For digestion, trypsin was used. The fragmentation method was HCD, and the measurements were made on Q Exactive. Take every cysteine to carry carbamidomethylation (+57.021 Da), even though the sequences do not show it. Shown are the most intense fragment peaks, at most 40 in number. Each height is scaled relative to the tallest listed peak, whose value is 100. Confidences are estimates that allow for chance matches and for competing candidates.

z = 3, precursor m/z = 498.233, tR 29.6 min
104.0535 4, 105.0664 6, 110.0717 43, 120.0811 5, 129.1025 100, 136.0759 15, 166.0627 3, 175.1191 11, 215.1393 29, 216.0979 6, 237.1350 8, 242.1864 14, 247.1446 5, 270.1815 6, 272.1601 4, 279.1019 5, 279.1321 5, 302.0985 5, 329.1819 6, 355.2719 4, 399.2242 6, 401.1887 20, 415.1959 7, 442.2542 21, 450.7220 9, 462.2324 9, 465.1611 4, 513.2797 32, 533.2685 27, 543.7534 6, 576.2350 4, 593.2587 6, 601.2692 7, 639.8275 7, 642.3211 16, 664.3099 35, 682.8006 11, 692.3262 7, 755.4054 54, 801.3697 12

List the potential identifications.
1. KYDADVHMATGER - confident, 99%

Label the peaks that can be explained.
104.0535 is immonium M, 110.0717 is immonium H, 136.0759 is immonium Y, 175.1191 is y1, 302.0985 is internal DAD, 401.1887 is y7++, 415.1959 is b7++, 450.7220 is y8++, 462.2324 is y4, 465.1611 is internal YDAD, 533.2685 is y5, 543.7534 is y10++, 576.2350 is b5-NH3, 593.2587 is b5, 601.2692 is y11++, 664.3099 is y6, 682.8006 is y12++, 692.3262 is b6, 801.3697 is y7

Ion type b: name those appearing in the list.
b5, b6 and b7.